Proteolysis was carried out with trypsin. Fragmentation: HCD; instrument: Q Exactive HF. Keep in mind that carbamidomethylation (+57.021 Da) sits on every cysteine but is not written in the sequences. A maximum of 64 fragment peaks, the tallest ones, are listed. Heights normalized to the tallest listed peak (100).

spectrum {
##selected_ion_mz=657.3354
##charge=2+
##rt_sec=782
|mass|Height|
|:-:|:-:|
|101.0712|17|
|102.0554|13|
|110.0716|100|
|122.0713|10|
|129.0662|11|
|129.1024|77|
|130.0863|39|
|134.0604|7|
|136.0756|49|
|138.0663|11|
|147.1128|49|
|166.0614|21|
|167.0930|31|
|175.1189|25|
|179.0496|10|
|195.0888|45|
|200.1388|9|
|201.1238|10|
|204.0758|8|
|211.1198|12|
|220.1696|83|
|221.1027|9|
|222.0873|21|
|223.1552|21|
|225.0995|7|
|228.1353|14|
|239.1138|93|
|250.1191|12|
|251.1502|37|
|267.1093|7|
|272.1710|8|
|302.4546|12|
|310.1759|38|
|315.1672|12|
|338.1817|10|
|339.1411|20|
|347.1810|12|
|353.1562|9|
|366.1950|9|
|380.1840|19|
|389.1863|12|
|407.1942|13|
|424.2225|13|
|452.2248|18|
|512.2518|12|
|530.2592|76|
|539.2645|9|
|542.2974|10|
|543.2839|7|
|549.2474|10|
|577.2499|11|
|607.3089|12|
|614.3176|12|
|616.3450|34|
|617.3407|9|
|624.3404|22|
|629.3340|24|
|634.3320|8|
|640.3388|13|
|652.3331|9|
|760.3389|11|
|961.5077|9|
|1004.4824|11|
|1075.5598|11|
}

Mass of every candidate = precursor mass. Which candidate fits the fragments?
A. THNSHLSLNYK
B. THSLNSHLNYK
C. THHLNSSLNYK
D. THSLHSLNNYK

(A)

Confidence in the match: 0.99
Assigned peaks: 110.07 imm H, 129.10 y1-H2O, 130.09 y1-NH3, 136.08 imm Y, 147.11 y1, 211.12 a2, 221.10 b2-H2O, 239.11 b2, 310.18 y2, 315.17 int SLN, 338.18 int SHL, 339.14 int HNS, 353.16 b3, 380.18 b7-H2O++, 389.19 b7++, 407.19 y3-NH3, 424.22 y3, 452.22 int NSHL, 577.25 b5, 607.31 y5-NH3, 624.34 y5, 760.34 b7-NH3, 961.51 y8, 1004.48 b9, 1075.56 y9